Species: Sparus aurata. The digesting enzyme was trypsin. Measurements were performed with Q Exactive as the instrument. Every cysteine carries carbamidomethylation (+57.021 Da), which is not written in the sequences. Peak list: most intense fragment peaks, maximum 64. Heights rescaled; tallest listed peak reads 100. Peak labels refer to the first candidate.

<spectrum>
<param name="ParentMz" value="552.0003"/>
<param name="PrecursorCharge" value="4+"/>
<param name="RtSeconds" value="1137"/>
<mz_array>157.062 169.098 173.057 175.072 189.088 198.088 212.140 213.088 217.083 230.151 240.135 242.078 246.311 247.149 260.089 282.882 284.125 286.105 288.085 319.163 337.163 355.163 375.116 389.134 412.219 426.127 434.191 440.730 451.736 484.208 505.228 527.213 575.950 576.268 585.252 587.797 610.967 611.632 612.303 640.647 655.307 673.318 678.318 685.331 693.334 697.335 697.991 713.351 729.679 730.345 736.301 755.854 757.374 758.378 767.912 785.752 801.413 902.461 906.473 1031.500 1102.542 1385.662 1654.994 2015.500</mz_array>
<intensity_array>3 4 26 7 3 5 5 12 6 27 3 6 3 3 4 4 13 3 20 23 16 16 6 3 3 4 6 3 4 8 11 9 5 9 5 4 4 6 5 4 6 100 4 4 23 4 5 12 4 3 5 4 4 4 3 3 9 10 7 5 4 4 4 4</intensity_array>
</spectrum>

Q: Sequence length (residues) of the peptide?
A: 22 residues in total.

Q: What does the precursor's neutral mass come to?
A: 2203.972 Da, obtained as 4 × (m/z − 1.00728).

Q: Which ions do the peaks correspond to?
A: y3 +GDK at 319.163 | y4 +D at 434.191 | y5 +A at 505.228 | y6 +A at 576.268 | y7 +P at 673.318 | y7^2+ at 337.163 | y8 +K at 801.413 | y9 +T at 902.461 | y9^2+ at 451.736 | y10 +E at 1031.500 | y11 +A at 1102.542 | y14 +PDA at 1385.662 | y14^2+ at 693.334 | y18^3+ at 610.967 | y20^3+ +DS at 678.318 | b2 +N[Deamidated]G at 173.057 | b3 +D at 288.085 | b4 +S at 375.116 | y7-H2O at 655.307 | a3 at 260.089 | int SS-H2O at 157.062 | int PA at 169.098 | int SS at 175.072 | int SE-CO at 189.088 | int TK-H2O at 212.140 | int PD at 213.088 | int SE at 217.083 | int TK at 230.151 | int PAA at 240.135 | int PDA at 284.125 | int PDAA at 355.163 | int KPDA at 412.219 | int PDAAE at 484.208 | int PAADGD at 527.213 | int PDAAET at 585.252

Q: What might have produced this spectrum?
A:
#1 N[Deamidated]GDSSETKPDAAETKPAADGDK, probability 95%

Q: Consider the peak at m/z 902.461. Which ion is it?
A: Identity of m/z 902.461: y9 - the last 9 residues (TKPAADGDK), charge 1+.

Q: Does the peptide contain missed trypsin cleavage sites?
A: Zero missed sites.

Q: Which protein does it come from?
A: A kinase (PRKA) anchor protein 8-like (akap8l, A0A671TD72), residues 308 to 329.

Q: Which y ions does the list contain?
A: y3, y4, y5, y6, y7, y8, y9, y10, y11, y14, y18 and y20.